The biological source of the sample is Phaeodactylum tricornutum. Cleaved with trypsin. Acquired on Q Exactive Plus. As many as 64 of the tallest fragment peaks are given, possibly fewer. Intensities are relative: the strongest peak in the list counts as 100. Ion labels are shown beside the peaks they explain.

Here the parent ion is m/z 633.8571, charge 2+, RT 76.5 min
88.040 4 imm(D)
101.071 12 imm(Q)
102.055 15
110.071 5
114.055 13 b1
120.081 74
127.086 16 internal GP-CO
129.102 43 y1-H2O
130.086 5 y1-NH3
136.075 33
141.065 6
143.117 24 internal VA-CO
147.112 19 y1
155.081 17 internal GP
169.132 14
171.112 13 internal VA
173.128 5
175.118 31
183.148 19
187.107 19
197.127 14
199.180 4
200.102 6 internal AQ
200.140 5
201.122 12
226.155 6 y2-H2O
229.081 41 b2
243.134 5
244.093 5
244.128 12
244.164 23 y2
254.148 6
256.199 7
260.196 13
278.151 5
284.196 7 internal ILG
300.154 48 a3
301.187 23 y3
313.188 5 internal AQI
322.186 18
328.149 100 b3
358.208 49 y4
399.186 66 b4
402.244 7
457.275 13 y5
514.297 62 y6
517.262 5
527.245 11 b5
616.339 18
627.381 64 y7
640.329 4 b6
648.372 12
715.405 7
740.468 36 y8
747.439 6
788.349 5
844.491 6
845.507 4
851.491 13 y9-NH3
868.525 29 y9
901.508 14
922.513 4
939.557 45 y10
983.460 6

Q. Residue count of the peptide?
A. The peptide has 13 residues.

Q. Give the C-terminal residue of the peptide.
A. K (lysine).

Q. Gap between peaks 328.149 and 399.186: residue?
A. A difference of 71.037 is observed; it matches alanine (A), residue mass 71.037.

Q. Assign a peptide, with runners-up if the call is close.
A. [Acetyl]-ADVAQILGVGGPK
Chance of being right: 0.99

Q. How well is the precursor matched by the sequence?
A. The calculated m/z equals 633.8563; accordingly, the error equals +1.3 ppm.

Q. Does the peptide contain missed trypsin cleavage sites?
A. No site was missed.

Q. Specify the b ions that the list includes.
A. b1, b2, b3, b4, b5 and b6.